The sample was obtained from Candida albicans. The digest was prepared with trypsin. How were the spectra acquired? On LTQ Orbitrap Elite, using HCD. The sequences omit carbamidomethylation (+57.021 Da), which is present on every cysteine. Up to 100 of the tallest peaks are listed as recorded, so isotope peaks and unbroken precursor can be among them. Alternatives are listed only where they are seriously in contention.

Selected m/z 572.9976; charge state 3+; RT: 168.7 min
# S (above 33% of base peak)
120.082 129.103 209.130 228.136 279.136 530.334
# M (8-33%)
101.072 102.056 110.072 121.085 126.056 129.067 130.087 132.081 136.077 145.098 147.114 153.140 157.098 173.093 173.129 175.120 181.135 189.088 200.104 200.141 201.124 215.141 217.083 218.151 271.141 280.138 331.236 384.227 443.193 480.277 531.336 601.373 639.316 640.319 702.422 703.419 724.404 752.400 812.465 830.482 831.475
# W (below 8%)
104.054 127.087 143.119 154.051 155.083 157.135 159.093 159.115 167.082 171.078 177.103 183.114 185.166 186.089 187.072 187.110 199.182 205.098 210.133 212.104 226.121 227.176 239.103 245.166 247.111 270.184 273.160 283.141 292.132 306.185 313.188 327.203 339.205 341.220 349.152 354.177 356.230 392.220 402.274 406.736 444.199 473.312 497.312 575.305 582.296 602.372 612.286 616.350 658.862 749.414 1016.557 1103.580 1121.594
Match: GVINIVSGFGATAGAAIAK, 0.99
Theoretical neutral mass: 1715.9570 Da; Matched intensity: 41%; Backbone bonds with an ion: 14 of 18; Protein match: Aldehyde dehydrogenase (NAD(P)(+)) (ALD5, A0A1D8PGT5); Location: 216-234; Species: Candida albicans; Observed mass: 1715.971 Da; Order taken from the database: G1-V2, S7-F9, G10-A11
Annotated peaks:
m/z 147.114: y1 +K
m/z 218.151: y2 +A
m/z 331.236: y3 +I
m/z 402.274: y4 +A
m/z 473.312: y5 +A
m/z 530.334: y6 +G
m/z 601.373: y7 +A
m/z 702.422: y8 +T
m/z 830.482: y10 +GA
m/z 1121.594: y13 +SGF
m/z 724.404: y16++ +NIV
m/z 157.098: b2 +GV
m/z 270.184: b3 +I
m/z 384.227: b4 +N
m/z 497.312: b5 +I
m/z 130.087: y1-NH3
m/z 200.141: y2-H2O
m/z 201.124: y2-NH3
m/z 812.465: y10-H2O
m/z 406.736: y10-H2O++
m/z 1016.557: y12-H2O
m/z 129.103: a2
m/z 356.230: a4
m/z 200.104: int(AGA)
m/z 271.141: int(AGAA)
m/z 292.132: int(SGF)
m/z 313.188: int(GAAI)
m/z 327.203: int(VIN)
m/z 341.220: int(INI)
m/z 349.152: int(SGFG)
m/z 120.082: imm F
m/z 121.085: imm F isotope
m/z 531.336: y6 isotope
m/z 602.372: y7 isotope
m/z 703.419: y8 isotope